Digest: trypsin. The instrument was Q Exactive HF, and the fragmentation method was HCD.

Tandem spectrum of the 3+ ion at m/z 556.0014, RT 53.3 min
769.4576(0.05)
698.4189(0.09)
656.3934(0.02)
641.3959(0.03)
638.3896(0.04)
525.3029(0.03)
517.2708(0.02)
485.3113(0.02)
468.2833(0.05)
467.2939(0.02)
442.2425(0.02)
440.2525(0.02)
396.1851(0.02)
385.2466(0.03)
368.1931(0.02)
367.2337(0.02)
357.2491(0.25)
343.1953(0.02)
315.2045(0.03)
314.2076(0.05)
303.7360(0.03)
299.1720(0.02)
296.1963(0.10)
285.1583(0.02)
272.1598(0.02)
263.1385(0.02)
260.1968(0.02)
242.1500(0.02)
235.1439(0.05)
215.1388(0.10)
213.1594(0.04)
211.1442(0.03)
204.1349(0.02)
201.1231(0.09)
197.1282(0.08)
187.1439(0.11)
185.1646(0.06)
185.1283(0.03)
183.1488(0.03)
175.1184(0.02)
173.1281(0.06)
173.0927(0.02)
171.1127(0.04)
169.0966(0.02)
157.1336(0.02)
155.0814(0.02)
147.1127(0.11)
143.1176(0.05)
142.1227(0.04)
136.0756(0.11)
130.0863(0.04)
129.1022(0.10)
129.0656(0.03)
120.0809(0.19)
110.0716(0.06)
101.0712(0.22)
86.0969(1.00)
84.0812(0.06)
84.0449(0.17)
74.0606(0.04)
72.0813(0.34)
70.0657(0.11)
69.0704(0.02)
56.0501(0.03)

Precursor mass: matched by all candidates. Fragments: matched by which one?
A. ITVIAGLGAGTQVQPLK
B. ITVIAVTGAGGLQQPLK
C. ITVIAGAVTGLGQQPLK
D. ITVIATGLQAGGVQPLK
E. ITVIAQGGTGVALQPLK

D, which is ITVIATGLQAGGVQPLK. Compare the matched b and y ions: 7 for A, 7 for B, 7 for C, 11 for D and 7 for E.

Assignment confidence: 0.99
Identified fragments: {"immonium P": 70.0657, "immonium V": 72.0813, "y1++": 74.0606, "immonium Q-NH3": 84.0449, "immonium K-NH3": 84.0812, "immonium L/I": 86.0969, "immonium Q": 101.0712, "int. AG": 129.0656, "y1-H2O": 129.1022, "y1-NH3": 130.0863, "int. GL-CO": 143.1176, "y1": 147.1127, "int. AT-H2O": 155.0814, "int. IA-CO": 157.1336, "int. GL": 171.1127, "int. AT": 173.0927, "int. TV-CO": 173.1281, "int. PL-CO": 183.1488, "int. IA": 185.1283, "int. VI-CO": 185.1646, "a2": 187.1439, "b2-H2O": 197.1282, "int. TV": 201.1231, "int. PL": 211.1442, "int. VI": 213.1594, "b2": 215.1388, "int. LQ": 242.1500, "y2": 260.1968, "int. TGL": 272.1598, "b3-H2O": 296.1963, "int. GLQ": 299.1720, "b3": 314.2076, "int. IATG": 343.1953, "y3": 357.2491, "int. TVIA": 385.2466, "y4-H2O": 467.2939, "y4-NH3": 468.2833, "y4": 485.3113, "b7-H2O": 638.3896, "y6": 641.3959, "b7": 656.3934, "y7": 698.4189, "y8": 769.4576}